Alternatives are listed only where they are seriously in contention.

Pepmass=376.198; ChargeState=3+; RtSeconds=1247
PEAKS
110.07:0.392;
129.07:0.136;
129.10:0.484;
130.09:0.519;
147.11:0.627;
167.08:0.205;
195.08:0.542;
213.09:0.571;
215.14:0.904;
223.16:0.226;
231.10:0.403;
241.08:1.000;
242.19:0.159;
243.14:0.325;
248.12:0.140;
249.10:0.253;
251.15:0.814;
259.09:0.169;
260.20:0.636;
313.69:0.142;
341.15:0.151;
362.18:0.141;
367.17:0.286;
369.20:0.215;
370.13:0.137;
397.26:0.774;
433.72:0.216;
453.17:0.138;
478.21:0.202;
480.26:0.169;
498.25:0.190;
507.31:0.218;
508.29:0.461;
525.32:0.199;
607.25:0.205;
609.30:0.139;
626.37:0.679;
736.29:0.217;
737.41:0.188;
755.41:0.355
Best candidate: IEEETQHLK [0.99]
Modified residues: none
Molecular formula: C48H79N13O18
Intensity explained: 81%
Backbone bonds with an ion: 7 of 8
Neutral mass: 1125.572 Da
Residues whose order the peaks leave open: I1-E2
Assigned peaks:
110.07  imm. H
129.10  y1-H2O
130.09  y1-NH3
147.11  y1
213.09  internal-ET-H2O
215.14  a2
223.16  internal-HL-CO
231.10  internal-ET
241.08  internal-EE-H2O
242.19  y2-H2O
243.14  b2
251.15  internal-HL
259.09  internal-EE
260.20  y2
313.69  y5++
367.17  internal-TQH
369.20  y6-H2O++
397.26  y3
433.72  y7-H2O++
480.26  internal-TQHL
498.25  y8-H2O++
507.31  y4-H2O
508.29  y4-NH3
525.32  y4
626.37  y5
737.41  y6-H2O
755.41  y6

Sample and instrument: The origin of the sample is Homo sapiens. Proteolysis was carried out with trypsin. Ions fragmented via HCD.